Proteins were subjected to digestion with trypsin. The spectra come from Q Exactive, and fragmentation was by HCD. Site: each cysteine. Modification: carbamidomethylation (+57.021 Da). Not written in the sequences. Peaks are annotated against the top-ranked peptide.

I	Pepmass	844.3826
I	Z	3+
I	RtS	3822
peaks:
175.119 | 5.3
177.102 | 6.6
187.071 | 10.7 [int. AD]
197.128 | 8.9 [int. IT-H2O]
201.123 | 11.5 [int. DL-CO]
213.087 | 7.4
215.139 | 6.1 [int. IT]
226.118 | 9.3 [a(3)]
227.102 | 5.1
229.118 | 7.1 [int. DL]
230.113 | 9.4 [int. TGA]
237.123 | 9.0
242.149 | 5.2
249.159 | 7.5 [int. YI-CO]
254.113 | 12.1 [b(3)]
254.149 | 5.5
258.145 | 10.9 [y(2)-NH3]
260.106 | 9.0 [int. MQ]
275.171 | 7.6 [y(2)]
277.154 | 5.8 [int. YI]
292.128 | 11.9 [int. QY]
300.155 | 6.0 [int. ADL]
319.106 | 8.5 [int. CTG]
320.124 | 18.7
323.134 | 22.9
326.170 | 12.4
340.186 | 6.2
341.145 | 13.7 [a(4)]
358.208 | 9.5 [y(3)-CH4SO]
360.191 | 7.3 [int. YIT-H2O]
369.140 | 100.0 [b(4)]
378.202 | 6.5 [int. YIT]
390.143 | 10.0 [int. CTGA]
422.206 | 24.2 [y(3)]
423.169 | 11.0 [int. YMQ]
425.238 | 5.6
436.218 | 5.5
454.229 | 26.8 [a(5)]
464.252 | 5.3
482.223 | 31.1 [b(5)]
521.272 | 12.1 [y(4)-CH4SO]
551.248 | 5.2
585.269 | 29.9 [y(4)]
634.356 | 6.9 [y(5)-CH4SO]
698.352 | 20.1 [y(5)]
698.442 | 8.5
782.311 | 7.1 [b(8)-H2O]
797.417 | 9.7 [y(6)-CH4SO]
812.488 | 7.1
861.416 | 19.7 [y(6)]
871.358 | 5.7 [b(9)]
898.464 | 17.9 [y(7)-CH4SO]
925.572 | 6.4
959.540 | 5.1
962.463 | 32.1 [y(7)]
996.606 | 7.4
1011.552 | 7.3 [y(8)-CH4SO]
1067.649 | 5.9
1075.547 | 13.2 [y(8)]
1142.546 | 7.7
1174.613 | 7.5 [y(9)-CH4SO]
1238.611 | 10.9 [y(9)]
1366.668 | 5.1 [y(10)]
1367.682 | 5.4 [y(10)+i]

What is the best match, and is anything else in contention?
#1 [-17.0265]-QAADLCTGAYMQYITYLYM[+15.9949]QK [99%]
Likely co-fragmented peptide: QILM[+15.9949]TLQTMASLVETSGVDGM[+15.9949]AAAINPELLVK (4+, m/z 844.95): 242.149 b(2) | 698.442 y(6) | 812.488 y(7) | 925.572 y(8) | 996.606 y(9) | 1067.649 y(10)